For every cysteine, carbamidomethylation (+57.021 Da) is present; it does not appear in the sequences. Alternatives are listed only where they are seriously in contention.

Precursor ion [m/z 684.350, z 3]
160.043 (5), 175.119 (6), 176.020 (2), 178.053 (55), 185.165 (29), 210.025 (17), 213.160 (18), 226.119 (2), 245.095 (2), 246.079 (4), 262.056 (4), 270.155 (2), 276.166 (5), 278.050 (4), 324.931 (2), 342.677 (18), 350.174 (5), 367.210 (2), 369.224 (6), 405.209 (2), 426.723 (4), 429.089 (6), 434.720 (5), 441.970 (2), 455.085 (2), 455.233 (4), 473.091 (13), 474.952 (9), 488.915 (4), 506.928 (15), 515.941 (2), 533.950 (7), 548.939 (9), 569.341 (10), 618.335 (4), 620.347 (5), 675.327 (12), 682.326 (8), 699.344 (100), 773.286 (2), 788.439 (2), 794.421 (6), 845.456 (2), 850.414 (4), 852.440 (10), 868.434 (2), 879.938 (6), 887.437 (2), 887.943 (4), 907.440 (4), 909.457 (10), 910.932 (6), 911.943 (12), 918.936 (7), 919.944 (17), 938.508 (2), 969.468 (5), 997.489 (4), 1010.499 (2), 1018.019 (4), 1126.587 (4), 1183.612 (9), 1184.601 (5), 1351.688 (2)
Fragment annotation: none made
Best candidate: none found
Observed mass: 2050.028 Da

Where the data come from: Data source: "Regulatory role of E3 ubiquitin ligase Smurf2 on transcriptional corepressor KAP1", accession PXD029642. Biological source: Homo sapiens. The sample: strain: HEK293T; material: cells; genotype: FLAG-KAP1 overexpression. Cleavage enzyme: trypsin. Instrument and fragmentation method: Q Exactive, HCD.